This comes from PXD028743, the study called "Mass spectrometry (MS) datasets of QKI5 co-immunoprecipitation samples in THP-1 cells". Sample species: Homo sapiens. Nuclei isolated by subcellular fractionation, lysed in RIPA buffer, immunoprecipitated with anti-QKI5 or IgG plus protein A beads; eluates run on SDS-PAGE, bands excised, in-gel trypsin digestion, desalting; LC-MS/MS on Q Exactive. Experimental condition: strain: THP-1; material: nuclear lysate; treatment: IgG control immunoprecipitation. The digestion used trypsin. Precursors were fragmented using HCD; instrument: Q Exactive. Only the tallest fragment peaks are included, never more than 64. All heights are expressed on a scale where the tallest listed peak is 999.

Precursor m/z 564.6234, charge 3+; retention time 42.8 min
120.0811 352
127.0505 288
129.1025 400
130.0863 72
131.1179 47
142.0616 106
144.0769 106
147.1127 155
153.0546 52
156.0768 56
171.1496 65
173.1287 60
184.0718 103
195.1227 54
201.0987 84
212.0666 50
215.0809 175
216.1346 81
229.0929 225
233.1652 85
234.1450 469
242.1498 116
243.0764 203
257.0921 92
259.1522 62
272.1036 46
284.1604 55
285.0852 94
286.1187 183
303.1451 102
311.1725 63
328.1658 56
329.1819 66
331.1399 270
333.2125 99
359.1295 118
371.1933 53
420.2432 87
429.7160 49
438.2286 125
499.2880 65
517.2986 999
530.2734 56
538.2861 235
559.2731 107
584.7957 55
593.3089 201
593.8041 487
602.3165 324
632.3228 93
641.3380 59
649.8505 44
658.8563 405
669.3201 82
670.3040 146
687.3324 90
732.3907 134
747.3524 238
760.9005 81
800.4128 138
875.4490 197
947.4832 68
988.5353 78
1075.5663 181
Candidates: {"(cam)-NGFIQSLKDDPSVSK": 0.80}
Peak assignments: F immonium = 120.08; y1-H2O+ = 129.10; y1-NH3+ = 130.09; a1+ = 144.08; y1+ = 147.11; a2+ = 201.10; b2-NH3+ = 212.07; y2-H2O+ = 216.13; b2+ = 229.09; y2+ = 234.15; int. IQ = 242.15; y5++ = 259.15; int. PSV = 284.16; int. IQS-H2O = 311.17; int. IQS = 329.18; y3+ = 333.21; int. PSVS = 371.19; y4+ = 420.24; y8-NH3++ = 429.72; y8++ = 438.23; y5-H2O+ = 499.29; y5+ = 517.30; y10++ = 538.29; y11-H2O++ = 593.31; y11-NH3++ = 593.80; y11++ = 602.32; y6+ = 632.32; y12-H2O++ = 649.85; y12++ = 658.86; y13++ = 732.39; y7+ = 747.35; y14++ = 760.90; y8+ = 875.45; y9+ = 988.54; y10+ = 1075.57